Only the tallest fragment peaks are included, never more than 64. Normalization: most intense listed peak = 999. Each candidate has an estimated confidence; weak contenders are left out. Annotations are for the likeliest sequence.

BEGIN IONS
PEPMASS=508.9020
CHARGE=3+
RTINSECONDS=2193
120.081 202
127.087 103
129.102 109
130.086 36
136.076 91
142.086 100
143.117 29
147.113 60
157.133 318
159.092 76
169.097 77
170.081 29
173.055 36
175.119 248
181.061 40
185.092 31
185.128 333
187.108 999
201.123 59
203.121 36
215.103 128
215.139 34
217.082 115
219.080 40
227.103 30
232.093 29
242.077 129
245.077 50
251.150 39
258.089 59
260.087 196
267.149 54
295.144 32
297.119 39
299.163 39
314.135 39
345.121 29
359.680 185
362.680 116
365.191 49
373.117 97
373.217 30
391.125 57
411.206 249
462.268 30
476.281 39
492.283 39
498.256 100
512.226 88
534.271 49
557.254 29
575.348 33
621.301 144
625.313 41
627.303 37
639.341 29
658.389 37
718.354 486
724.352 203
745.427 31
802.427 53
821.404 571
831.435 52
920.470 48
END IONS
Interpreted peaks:
  175.119 y1+ +R
  498.256 y3+ +WH
  627.303 y4+ +E
  724.352 y5+ +P
  362.680 y5++
  821.404 y6+ +P
  411.206 y6++
  920.470 y7+ +V
  215.103 b2+ +DV
  187.108 a2+
  242.077 internal DGS-H2O
  260.087 internal DGS
  391.125 internal DGSM
  159.092 imm. W
Best candidate: DVDGSMVPPEWHR
Confidence in the match: 99%
Modifications: none
Calculated monoisotopic mass: 1523.6827 Da
Error: +1.0 ppm
Explained intensity: 45%
Cleavages seen: 7 of 12
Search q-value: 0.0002
Measured neutral mass: 1523.684 Da
Termini: one end was not made by the enzyme

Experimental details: Sample from Mus musculus. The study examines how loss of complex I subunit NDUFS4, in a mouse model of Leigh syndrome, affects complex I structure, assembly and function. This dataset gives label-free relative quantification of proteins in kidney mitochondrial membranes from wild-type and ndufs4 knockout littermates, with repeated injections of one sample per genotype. Experimental condition: material: kidney mitochondrial membranes; genotype: wild type; health: healthy; time: age 4-5 weeks. The proteins had been digested by trypsin. The spectra come from Q Exactive HF, and fragmentation was by HCD.